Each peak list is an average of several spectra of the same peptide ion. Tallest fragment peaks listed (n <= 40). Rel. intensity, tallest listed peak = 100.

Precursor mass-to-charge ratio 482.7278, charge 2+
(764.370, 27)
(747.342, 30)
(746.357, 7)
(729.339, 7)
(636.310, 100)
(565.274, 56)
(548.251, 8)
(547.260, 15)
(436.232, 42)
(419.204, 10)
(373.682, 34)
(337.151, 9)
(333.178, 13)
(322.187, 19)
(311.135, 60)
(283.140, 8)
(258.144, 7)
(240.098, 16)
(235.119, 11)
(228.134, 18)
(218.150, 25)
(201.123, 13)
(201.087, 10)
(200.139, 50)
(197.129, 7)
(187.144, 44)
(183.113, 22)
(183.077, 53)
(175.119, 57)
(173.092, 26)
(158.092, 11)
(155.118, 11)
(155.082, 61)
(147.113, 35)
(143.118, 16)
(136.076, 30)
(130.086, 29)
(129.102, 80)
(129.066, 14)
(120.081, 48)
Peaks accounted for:
- 175.119: y1 +R
- 322.187: y2 +F
- 436.232: y3 +N
- 565.274: y4 +E
- 283.140: y4^2
- 636.310: y5 +A
- 764.370: y6 +Q
- 201.087: b2 +EA
- 158.092: y1-NH3
- 419.204: y3-NH3
- 547.260: y4-H2O
- 548.251: y4-NH3
- 746.357: y6-H2O
- 747.342: y6-NH3
- 373.682: y6-H2O^2
- 183.077: b2-H2O
- 311.135: b3-H2O
- 173.092: a2
- 120.081: imm F
Best match: EAQAENFR
Match confidence: almost certain
Matched intensity: 54% | Cleavages seen: 6 of 7 | Stretches of unproven order: E1-A2

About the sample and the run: Organism(s): Escherichia coli. Fragmentation was carried out by HCD.